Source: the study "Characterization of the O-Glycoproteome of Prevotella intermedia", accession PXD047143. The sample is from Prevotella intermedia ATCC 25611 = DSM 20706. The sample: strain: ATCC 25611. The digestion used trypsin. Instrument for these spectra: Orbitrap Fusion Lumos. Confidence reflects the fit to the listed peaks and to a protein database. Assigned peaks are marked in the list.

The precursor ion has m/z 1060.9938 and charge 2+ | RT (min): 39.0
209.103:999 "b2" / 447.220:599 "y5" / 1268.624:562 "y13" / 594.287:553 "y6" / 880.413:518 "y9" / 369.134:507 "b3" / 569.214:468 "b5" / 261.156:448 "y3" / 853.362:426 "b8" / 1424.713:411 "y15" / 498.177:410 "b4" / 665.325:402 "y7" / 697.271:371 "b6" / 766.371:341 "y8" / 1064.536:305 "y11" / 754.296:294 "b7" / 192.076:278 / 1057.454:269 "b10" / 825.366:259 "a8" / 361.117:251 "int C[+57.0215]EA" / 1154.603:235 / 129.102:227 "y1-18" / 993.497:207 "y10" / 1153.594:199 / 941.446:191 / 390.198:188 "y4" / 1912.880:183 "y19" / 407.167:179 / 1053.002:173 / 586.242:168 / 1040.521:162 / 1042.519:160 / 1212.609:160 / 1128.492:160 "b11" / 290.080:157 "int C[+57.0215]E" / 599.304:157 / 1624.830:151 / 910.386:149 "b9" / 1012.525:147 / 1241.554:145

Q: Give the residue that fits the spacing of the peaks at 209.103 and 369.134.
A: gap=160.031; residue=cysteine (C) with carbamidomethylation; residue mass=160.031

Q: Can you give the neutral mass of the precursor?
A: 2119.973 Da, the result of (m/z minus 1.00728) times 2.

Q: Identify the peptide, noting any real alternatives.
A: AHC[+57.0215]EAQGVGFAINTAFGEGGK, 0.99

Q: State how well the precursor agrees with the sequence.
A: Using the theoretical m/z of 1060.9945, one obtains an error of -0.7 ppm.

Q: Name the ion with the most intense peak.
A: For m/z 209.103, the assignment is b2: the first 2 residues (AH), charge 1+.